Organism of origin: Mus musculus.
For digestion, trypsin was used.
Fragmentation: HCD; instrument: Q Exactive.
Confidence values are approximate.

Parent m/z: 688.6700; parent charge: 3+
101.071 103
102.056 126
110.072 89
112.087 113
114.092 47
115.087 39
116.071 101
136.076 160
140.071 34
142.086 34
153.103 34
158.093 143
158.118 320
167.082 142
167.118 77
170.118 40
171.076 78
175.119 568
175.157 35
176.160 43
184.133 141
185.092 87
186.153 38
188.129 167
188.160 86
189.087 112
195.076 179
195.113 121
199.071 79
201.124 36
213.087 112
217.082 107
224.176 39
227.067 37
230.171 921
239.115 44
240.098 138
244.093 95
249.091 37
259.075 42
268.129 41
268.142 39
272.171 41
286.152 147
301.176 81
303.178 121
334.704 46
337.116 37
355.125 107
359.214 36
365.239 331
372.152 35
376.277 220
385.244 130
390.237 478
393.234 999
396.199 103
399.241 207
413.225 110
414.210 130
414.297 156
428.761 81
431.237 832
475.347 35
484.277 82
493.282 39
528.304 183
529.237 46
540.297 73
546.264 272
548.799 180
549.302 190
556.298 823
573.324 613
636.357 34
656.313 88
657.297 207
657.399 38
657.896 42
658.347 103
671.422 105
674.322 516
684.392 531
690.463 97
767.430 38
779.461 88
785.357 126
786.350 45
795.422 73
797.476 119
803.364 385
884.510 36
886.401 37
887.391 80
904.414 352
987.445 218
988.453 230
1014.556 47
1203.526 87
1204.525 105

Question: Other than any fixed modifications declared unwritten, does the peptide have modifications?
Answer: Yes, record a TMT 6/10/11-plex tag on K3 and oxidation on M7.

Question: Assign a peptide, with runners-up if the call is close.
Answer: YYK[TMT6plex]LSEM[Oxidation]TEQDQQR
How sure: 99%

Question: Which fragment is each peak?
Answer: 101.07 is immonium Q | 102.06 is immonium E | 112.09 is immonium R-NH3 | 136.08 is immonium Y | 158.09 is y1-NH3 | 175.12 is y1 | 230.17 is intact tag | 286.15 is y2-NH3 | 303.18 is y2 | 372.15 is int(QDQ) | 390.24 is b4-H2O++ | 399.24 is b4++ | 413.23 is y3-H2O | 414.21 is y3-NH3 | 431.24 is y3 | 529.24 is y4-NH3 | 546.26 is y4 | 656.31 is y5-H2O | 657.30 is y5-NH3 | 674.32 is y5 | 684.39 is b3 | 779.46 is b4-H2O | 785.36 is y6-H2O | 797.48 is b4 | 803.36 is y6 | 884.51 is b5 | 886.40 is y7-H2O | 887.39 is y7-NH3 | 904.41 is y7 | 987.45 is y8-CH4SO | 988.45 is y8-CH4SO 13C | 1203.53 is y10-CH4SO | 1204.53 is y10-CH4SO 13C

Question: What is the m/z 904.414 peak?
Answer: Peak at m/z 904.414, assigned y7: the last 7 residues (TEQDQQR), charge 1+.

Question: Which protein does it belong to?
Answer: Creatine kinase S-type, mitochondrial (Ckmt2, Q6P8J7), residues 207 to 220.

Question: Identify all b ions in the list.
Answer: b3, b4 and b5.

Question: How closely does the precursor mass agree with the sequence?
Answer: The calculated m/z is 688.6684, so the error is +2.4 ppm.